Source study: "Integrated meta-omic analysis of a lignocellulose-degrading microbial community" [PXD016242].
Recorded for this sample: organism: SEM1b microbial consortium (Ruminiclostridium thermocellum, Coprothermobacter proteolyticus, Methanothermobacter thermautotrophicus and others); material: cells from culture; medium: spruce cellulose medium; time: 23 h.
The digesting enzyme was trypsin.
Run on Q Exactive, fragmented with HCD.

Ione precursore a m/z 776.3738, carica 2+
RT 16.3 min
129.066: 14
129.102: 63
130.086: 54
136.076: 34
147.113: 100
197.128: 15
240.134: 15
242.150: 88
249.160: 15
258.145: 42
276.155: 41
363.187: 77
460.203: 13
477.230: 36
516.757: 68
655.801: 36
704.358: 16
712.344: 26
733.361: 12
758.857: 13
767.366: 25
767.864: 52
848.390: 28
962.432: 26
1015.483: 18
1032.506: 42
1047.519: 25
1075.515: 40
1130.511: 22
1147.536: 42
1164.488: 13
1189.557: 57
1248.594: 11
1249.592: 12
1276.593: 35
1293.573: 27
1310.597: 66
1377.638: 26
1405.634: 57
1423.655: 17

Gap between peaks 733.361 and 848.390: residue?
The distance between the peaks is 115.029, which fits the residue mass of aspartate (D), 115.027.

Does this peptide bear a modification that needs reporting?
No, nothing to report.

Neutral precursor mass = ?
Computed: 1550.733 Da. Method: (m/z − 1.00728) × 2.

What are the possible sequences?
GAIYDGRDNLNSEK, probability 99%

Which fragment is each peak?
ion	m/z
b(2)+	129.066
y(1)-H2O+	129.102
y(1)-NH3+	130.086
Y immonium	136.076
y(1)+	147.113
b(3)+	242.150
y(2)-H2O+	258.145
y(2)+	276.155
y(3)+	363.187
y(4)-NH3+	460.203
y(4)+	477.230
y(9)++	516.757
y(11)++	655.801
y(6)+	704.358
y(12)++	712.344
b(7)+	733.361
prec-H2O++	767.366
prec-NH3++	767.864
b(8)+	848.390
b(9)+	962.432
y(9)-NH3+	1015.483
y(9)+	1032.506
a(10)+	1047.519
b(10)+	1075.515
y(10)-NH3+	1130.511
y(10)+	1147.536
b(11)+	1189.557
a(12)+	1248.594
a(12)+ M+1	1249.592
b(12)+	1276.593
y(11)-NH3+	1293.573
y(11)+	1310.597
a(13)+	1377.638
b(13)+	1405.634

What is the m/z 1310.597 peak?
Ion y(11)+ is the peak at m/z 1310.597: the last 11 residues (YDGRDNLNSEK), charge 1+.

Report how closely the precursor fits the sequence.
The expected m/z is 776.3735, making the error +0.4 ppm.